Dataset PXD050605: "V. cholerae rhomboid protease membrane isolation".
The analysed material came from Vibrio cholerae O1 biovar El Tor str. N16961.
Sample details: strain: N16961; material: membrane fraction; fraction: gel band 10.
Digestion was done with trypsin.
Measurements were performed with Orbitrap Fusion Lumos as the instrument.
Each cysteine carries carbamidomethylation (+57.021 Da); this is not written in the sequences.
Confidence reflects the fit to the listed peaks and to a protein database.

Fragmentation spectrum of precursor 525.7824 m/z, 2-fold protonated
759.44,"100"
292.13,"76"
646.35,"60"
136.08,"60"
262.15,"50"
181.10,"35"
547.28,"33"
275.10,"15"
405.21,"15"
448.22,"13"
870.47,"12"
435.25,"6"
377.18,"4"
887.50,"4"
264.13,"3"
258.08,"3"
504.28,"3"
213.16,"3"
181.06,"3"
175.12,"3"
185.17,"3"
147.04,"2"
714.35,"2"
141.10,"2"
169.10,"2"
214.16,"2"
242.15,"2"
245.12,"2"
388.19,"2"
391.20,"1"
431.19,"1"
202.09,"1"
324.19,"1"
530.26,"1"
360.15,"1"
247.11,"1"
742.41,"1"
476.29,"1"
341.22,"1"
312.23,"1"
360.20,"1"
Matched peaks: Y immonium (136.08), y1 (175.12), internal IV-CO (185.17), internal IV (213.16), internal QI-CO (214.16), internal QI (242.15), y2-NH3 (245.12), y2 (262.15), a2 (264.13), b2-NH3 (275.10), b2 (292.13), internal IVV (312.23), internal QIV (341.22), y3-NH3 (360.15), y3 (377.18), b3-NH3 (388.19), b3 (405.21), y4-NH3 (431.19), y8-H2O++ (435.25), y4 (448.22), a4 (476.29), b4 (504.28), y5-NH3 (530.26), y5 (547.28), y6 (646.35), y7-NH3 (742.41), y7 (759.44), y8-NH3 (870.47), y8 (887.50)
What it could be: {"YQIVVADSR": 0.99}
Chemical formula: C46H75N13O15
Theoretical neutral mass: 1049.5506 Da
Matched intensity: 90%
Bond coverage: 8 of 8
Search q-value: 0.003
Taxon: Vibrio cholerae
Measured neutral mass: 1049.550 Da
Peptide ends: one end was not made by the enzyme